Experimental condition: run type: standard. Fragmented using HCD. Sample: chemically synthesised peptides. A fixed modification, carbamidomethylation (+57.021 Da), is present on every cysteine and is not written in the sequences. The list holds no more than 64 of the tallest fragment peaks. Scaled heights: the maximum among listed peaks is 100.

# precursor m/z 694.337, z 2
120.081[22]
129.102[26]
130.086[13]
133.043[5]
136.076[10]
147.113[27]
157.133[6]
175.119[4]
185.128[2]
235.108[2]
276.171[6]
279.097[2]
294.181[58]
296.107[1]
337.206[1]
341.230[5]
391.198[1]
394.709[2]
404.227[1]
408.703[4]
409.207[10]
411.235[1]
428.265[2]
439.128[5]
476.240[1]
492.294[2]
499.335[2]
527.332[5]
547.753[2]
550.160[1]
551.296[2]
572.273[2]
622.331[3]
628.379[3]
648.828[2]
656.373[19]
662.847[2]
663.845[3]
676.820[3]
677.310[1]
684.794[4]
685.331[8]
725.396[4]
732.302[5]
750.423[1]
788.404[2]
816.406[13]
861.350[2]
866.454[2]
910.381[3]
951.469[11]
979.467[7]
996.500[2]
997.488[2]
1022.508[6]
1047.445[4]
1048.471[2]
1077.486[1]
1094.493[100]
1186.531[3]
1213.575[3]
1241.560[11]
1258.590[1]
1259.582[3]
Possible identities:
* AIRSVECYDFK: high, 99%
Modifications: only the fixed ones
Chemical formula: C61H94N16O19S
Theoretical neutral mass: 1386.6602 Da
Stretches of unproven order: A1-I2
Labelled peaks: {"F immonium": 120.081, "y1-H2O": 129.102, "y1-NH3": 130.086, "C(cam) immonium": 133.043, "Y immonium": 136.076, "y1": 147.113, "a2": 157.133, "b2": 185.128, "y2-H2O": 276.171, "internal-YD": 279.097, "y2": 294.181, "b3": 341.230, "y3-H2O": 391.198, "b7++": 408.703, "y3": 409.207, "b4-NH3": 411.235, "b4": 428.265, "internal-CYD": 439.128, "a5": 499.335, "b5": 527.332, "b9++": 547.753, "y4": 572.273, "a6": 628.379, "b6": 656.373, "p-H2O++": 685.331, "y5": 732.302, "a7": 788.404, "b7": 816.406, "y6": 861.350, "a8": 951.469, "b8": 979.467, "y8": 1047.445, "b9": 1094.493, "y9-NH3": 1186.531, "a10": 1213.575, "b10": 1241.560}